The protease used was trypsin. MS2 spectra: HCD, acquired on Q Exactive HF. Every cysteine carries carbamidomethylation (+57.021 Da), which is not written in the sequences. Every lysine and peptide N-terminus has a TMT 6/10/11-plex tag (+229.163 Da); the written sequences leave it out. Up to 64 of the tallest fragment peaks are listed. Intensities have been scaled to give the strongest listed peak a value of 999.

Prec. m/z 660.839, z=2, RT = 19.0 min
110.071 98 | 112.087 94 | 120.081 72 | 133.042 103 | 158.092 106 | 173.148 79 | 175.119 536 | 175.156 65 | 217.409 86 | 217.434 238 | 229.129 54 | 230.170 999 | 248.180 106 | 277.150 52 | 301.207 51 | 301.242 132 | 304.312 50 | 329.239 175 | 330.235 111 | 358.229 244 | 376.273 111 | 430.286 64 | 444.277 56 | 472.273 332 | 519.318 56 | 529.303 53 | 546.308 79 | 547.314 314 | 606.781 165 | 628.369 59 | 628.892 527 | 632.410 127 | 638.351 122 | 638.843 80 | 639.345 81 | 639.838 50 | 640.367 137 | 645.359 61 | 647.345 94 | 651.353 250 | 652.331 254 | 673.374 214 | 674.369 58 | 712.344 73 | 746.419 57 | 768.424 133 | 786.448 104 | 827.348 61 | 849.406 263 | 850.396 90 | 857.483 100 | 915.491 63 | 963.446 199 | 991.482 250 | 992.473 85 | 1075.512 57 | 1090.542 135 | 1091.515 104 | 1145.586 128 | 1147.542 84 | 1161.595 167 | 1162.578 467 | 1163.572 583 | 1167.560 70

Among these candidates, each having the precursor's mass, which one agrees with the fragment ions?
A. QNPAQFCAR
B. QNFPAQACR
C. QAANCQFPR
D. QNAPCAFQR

A, sequence QNPAQFCAR. Ion matches (b and y): 9 for A, 6 for B, 3 for C and 6 for D.

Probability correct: 99%
Explained peaks:
  230.170 cleaved tag
  175.119 y1
  472.273 b2
  849.406 y7
  652.331 precursor-17^2
  358.229 b1
  963.446 y8
  640.367 b4
  768.424 b5
  330.235 a1
  158.092 y1-17
  133.042 C(cam) immonium
  112.087 R-17 immonium
  120.081 F immonium
  915.491 b6
  1075.512 b7
  444.277 a2
  229.129 y2-17